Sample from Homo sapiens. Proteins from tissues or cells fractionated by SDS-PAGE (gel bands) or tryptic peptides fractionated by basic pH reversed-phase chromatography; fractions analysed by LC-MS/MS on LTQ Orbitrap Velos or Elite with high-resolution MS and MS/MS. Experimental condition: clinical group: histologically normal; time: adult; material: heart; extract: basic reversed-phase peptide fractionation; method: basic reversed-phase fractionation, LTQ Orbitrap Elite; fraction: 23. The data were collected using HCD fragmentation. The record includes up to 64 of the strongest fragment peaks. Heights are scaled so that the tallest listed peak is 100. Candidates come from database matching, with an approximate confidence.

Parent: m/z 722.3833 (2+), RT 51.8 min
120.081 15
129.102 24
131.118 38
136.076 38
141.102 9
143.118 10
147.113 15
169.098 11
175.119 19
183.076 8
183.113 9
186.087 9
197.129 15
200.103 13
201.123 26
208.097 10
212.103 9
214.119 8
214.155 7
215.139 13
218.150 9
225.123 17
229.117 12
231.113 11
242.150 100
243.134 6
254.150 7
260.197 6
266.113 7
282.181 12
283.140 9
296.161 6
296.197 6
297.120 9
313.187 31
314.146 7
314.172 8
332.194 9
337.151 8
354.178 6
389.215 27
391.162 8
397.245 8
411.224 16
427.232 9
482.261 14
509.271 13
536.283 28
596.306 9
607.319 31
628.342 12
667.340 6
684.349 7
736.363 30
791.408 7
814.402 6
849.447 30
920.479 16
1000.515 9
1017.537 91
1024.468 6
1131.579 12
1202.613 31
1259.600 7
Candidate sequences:
1. IQANPALEAFGNAK (very high, 99%)
Mods: none; Calculated mass: 1442.7518 Da; Intensity explained: 71%; Precursor neutral mass: 1442.752 Da
Annotated peaks: 120.081 = imm F, 129.102 = y1-H2O, 141.102 = int. PA-CO, 147.113 = y1, 169.098 = int. PA, 186.087 = int. AN, 200.103 = int. QA, 201.123 = y2-NH3, 212.103 = int. NP, 214.155 = a2, 215.139 = int. LE-CO, 218.150 = y2, 225.123 = b2-NH3, 242.150 = b2, 243.134 = int. LE, 282.181 = int. PAL, 283.140 = int. ANP, 296.161 = b3-NH3, 313.187 = b3, 314.146 = int. QAN, 314.172 = int. ALE, 332.194 = y3, 354.178 = int. ANPA, 389.215 = y4, 411.224 = int. PALE, 427.232 = b4, 482.261 = int. PALEA, 509.271 = y10++, 536.283 = y5, 607.319 = y6, 736.363 = y7, 849.447 = y8, 920.479 = y9, 1000.515 = y10-NH3, 1017.537 = y10, 1131.579 = y11, 1202.613 = y12